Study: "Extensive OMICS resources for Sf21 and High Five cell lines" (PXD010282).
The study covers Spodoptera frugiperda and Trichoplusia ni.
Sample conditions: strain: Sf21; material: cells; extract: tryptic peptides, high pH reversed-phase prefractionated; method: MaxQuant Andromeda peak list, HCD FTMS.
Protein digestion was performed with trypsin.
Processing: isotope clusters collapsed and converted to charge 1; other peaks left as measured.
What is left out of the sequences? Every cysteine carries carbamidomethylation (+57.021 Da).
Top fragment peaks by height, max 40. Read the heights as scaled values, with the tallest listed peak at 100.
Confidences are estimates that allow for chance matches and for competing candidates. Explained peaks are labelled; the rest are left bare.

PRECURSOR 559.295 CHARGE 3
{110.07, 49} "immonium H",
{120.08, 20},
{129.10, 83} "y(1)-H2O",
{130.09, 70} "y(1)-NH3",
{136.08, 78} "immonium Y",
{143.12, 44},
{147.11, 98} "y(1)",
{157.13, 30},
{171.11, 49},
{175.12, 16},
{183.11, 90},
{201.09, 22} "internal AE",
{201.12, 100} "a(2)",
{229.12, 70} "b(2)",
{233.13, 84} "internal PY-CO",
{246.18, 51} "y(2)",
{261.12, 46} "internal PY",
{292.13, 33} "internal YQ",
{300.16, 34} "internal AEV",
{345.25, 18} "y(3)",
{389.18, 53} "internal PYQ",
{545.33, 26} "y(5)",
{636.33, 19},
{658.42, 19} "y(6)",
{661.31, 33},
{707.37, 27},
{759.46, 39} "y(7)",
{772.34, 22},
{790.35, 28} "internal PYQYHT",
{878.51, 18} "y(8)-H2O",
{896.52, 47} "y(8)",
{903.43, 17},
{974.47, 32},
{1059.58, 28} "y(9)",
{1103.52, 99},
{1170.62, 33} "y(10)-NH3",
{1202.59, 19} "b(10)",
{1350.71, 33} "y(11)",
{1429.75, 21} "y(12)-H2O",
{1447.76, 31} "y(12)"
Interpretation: LDPYQYHTIAEVVK
Conf.: near certain, 99%
PTMs: none
Theoretical neutral mass: 1674.8617 Da
Share of listed intensity explained: 71%
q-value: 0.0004
Precursor neutral mass: 1674.863 Da
Order not fixed by the main ion series: L1-D2, Y4-Q5